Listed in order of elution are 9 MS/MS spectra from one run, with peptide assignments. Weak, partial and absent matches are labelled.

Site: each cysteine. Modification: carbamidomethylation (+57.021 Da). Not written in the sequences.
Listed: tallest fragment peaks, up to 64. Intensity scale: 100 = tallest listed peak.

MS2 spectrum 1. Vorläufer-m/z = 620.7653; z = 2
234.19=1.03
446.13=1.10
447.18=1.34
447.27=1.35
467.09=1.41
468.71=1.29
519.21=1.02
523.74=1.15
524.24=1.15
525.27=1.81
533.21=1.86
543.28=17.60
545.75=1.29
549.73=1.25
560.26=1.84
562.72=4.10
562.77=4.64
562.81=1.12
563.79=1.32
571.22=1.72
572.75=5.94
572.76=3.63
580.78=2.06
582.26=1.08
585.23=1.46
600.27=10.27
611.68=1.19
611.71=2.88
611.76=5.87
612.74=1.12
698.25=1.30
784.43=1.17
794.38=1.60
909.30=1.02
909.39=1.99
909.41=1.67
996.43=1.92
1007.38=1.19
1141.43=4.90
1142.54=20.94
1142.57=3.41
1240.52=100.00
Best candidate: RTEGSS[Phospho]PPDSK
Chance of being right: 70%
Competing matches: RTEGS[Phospho]SPPDSK (15%)
Species: Homo sapiens
Precursor neutral mass: 1239.516 Da
Labelled peaks for the leading candidate:
543.28 y5
698.25 b6
1007.38 b9
525.27 y5-H2O
600.27 b6-H3PO4
794.38 b8-H3PO4
909.41 b9-H3PO4
996.43 b10-H3PO4
611.76 prec-H2O^2
1240.52 prec

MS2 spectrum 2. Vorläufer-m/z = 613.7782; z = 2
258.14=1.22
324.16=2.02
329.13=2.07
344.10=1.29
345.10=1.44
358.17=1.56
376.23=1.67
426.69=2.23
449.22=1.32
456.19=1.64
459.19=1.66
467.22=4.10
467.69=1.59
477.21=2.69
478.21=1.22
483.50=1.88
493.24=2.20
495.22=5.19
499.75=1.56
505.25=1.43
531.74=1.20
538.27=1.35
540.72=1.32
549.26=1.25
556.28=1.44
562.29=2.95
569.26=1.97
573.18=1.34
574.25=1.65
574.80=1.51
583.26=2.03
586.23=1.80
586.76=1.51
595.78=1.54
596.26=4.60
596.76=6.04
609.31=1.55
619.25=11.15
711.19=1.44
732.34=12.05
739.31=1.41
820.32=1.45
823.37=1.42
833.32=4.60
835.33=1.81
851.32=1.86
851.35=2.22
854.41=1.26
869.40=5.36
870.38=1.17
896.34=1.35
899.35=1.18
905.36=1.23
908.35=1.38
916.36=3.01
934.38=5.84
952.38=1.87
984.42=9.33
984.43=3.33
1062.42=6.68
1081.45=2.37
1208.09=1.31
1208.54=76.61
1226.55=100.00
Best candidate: EIDHIY[Phospho]TQK
Chance of being right: 99%
Monoisotopic mass: 1225.5380 Da
Species: Homo sapiens
Precursor neutral mass: 1225.542 Da
Labelled peaks:
376.23 y3
619.25 y4
732.34 y5
869.40 y6
984.42 y7
549.26 y8^2
358.17 b3
495.22 b4
851.32 b6
952.38 b7
540.72 b8^2
258.14 y2-NH3
426.69 y6-NH3^2
477.21 b4-H2O
833.32 b6-H2O
934.38 b7-H2O
467.69 b7-H2O^2
1062.42 b8-H2O
467.22 a4
1226.55 prec
586.23 internal IY[Phospho]TQ

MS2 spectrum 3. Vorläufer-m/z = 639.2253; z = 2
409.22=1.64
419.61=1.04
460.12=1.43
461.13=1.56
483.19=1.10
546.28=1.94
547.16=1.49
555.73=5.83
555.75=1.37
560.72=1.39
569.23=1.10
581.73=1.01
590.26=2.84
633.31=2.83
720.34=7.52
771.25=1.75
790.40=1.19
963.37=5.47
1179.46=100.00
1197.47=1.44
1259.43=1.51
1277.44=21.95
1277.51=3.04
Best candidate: S[Phospho]FY[Phospho]SSHYAR
Chance of being right: 99%
Monoisotopic mass: 1276.4315 Da
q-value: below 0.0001
Species: Homo sapiens
Precursor neutral mass: 1276.436 Da
Labelled peaks:
409.22 y3
546.28 y4
633.31 y5
720.34 y6
963.37 y7
555.73 y8^2
460.12 b3-H3PO4
547.16 b4-H3PO4
771.25 b6-H3PO4
1277.44 prec

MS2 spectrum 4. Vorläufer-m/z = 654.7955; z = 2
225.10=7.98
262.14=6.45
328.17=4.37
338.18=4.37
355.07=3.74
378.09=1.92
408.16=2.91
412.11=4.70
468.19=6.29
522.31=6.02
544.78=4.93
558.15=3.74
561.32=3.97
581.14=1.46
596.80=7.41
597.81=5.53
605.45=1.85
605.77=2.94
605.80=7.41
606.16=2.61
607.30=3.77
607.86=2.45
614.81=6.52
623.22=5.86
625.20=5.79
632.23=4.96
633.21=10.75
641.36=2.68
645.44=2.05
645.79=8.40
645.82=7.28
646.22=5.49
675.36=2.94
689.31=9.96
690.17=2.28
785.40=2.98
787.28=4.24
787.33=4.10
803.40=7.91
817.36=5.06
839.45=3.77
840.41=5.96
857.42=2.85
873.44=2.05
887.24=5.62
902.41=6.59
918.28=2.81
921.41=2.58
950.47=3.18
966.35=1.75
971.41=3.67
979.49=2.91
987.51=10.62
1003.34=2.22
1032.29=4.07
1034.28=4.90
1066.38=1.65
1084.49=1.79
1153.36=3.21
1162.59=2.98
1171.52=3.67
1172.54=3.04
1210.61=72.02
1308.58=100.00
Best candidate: HSLALGS[Phospho]ATEDK
Chance of being right: 75%
Competing matches: HSLALGSAT[Phospho]EDK (10%)
Species: Homo sapiens
Precursor neutral mass: 1307.576 Da
Labelled peaks for the leading candidate:
262.14 y2
787.28 y7
971.41 y9
1084.49 y10
1171.52 y11
338.18 b3
522.31 b5
817.36 b8
689.31 y7-H3PO4
873.44 y9-H3PO4
561.32 b6-H2O
605.80 prec-H3PO4^2
645.79 prec-H2O^2
1308.58 prec

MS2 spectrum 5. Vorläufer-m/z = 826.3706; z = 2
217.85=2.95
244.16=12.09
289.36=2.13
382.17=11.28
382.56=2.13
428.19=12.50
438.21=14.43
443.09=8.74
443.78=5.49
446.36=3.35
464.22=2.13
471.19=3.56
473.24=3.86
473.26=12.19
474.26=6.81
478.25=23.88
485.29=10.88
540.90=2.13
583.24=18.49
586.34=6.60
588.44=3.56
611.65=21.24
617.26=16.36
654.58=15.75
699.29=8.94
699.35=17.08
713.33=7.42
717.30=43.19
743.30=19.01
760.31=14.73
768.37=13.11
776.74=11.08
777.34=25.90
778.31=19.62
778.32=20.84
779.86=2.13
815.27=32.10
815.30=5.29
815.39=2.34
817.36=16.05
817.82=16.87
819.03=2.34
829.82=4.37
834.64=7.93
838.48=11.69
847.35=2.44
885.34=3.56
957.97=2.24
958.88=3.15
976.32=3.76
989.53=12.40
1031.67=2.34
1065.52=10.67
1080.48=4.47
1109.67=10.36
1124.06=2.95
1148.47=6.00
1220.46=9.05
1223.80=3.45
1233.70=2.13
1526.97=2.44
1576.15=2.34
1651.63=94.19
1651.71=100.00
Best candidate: T[Phospho]QTESSTPPGIPGGSR
Chance of being right: 20%
Competing matches: TQTESS[Phospho]TPPGIPGGSR (15%); TQTES[Phospho]STPPGIPGGSR (10%); TQTESST[Phospho]PPGIPGGSR (10%)
Precursor neutral mass: 1650.727 Da
Labelled peaks for the leading candidate:
473.24 y5
586.34 y6
815.27 b7
717.30 b7-H3PO4
817.36 prec-H2O^2

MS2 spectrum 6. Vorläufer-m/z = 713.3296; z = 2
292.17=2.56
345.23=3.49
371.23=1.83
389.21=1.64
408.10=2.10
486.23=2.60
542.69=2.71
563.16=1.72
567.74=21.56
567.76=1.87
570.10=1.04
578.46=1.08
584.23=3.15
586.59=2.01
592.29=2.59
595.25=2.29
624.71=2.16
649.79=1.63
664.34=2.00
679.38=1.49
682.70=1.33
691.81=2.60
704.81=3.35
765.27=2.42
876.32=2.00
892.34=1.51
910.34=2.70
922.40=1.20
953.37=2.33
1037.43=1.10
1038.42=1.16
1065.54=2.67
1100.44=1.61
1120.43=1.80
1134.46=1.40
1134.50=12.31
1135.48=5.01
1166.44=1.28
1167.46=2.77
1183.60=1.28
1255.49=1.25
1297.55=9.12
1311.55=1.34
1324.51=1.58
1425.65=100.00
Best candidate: KYPDY[Phospho]YQQIK
Chance of being right: 85%
Competing matches: KYPDYY[Phospho]QQIK (15%)
Monoisotopic mass: 1424.6377 Da
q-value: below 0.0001
Species: Homo sapiens
Precursor neutral mass: 1424.645 Da
Labelled peaks for the leading candidate:
679.38 y5
922.40 y6
1037.43 y7
1134.50 y8
567.74 y8^2
1297.55 y9
292.17 b2
389.21 b3
910.34 b6
1166.44 b8
371.23 y3-NH3
486.23 b4-H2O
892.34 b6-H2O
664.34 prec-H3PO4^2
704.81 prec-NH3^2
1425.65 prec

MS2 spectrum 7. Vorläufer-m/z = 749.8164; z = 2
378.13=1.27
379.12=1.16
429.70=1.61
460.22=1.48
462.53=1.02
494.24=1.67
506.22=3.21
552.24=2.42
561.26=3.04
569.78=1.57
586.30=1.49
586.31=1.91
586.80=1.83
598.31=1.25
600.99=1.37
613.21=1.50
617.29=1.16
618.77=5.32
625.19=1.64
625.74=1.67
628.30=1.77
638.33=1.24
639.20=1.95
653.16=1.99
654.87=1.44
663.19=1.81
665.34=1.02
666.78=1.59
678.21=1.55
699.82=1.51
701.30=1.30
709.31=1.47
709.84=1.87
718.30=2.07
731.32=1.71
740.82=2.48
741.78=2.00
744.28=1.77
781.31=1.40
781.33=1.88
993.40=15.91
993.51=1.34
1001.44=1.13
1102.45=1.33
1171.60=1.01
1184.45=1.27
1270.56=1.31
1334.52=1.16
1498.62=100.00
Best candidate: FDDKPDY[Phospho]SYLR
Chance of being right: 60%
Competing matches: FDDKPDYSY[Phospho]LR (25%)
Precursor neutral mass: 1497.618 Da
Labelled peaks for the leading candidate:
781.33 y5
993.40 y7
561.26 y8^2
618.77 y9^2
378.13 b3
506.22 b4
718.30 b6
552.24 y8-H2O^2
1334.52 y10-NH3
740.82 prec-H2O^2
1498.62 prec

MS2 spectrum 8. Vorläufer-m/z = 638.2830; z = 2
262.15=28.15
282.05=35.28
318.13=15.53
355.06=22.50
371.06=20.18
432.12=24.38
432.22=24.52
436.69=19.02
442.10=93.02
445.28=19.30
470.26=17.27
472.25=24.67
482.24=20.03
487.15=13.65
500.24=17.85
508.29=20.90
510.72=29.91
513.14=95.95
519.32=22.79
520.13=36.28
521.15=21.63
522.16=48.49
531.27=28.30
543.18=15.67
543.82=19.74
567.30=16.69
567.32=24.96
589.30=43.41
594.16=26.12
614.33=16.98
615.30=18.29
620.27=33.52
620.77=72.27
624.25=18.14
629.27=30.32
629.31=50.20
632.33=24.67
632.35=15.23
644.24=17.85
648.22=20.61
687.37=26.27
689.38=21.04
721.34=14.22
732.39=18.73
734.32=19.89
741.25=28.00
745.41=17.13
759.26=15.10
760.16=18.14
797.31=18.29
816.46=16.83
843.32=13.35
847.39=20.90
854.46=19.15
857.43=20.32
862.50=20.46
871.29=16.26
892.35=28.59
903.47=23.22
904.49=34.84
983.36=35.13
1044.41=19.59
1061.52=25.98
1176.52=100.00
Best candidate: EY[Phospho]SALDELQK
Chance of being right: 90%
Monoisotopic mass: 1274.5432 Da
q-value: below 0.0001
Species: Homo sapiens
Precursor neutral mass: 1274.551 Da
Labelled peaks:
632.33 y5
745.41 y6
903.47 y8
644.24 b5
759.26 b6
615.30 y5-NH3
355.06 b2-H2O
442.10 b3-H2O
513.14 b4-H2O
741.25 b6-H2O
983.36 b8-H2O
432.12 a3
589.30 prec-H3PO4^2
629.27 prec-H2O^2

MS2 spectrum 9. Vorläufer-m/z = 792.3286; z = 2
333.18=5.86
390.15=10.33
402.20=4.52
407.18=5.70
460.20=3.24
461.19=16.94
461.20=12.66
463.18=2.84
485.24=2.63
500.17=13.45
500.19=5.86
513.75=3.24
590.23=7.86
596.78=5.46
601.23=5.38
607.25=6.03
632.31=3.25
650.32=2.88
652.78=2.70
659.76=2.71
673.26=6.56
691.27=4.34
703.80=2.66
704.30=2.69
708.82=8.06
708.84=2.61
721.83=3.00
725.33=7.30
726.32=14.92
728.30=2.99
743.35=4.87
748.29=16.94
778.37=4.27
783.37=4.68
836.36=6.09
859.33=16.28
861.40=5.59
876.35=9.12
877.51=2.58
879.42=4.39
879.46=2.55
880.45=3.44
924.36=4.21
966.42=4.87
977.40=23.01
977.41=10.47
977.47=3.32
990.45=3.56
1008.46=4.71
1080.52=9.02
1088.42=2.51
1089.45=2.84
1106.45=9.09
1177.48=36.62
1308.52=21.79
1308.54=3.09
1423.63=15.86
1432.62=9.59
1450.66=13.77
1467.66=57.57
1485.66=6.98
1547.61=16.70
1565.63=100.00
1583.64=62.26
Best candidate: QFMAETQFTS[Phospho]GEK
Chance of being right: 98%
Monoisotopic mass: 1582.6375 Da
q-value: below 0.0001
Species: Homo sapiens
Precursor neutral mass: 1582.643 Da
Labelled peaks:
333.18 y3
500.17 y4
601.23 y5
748.29 y6
876.35 y7
977.40 y8
1106.45 y9
1177.48 y10
728.30 y12^2
407.18 b3
607.25 b5
836.36 b7
1308.52 b11
402.20 y4-H3PO4
650.32 y6-H3PO4
778.37 y7-H3PO4
859.33 y7-NH3
879.42 y8-H3PO4
1008.46 y9-H3PO4
1088.42 y9-H2O
390.15 b3-NH3
460.20 b4-H2O
461.19 b4-NH3
590.23 b5-NH3
691.27 b6-NH3
966.42 b8-NH3
1583.64 prec

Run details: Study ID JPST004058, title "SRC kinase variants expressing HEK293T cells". The biological source of the sample is Homo sapiens. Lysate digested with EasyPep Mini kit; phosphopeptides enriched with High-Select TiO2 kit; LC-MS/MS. Experimental condition: strain: HEK293T; material: cell lysate; extract: TiO2 phosphopeptide enrichment. Protein cleavage by trypsin.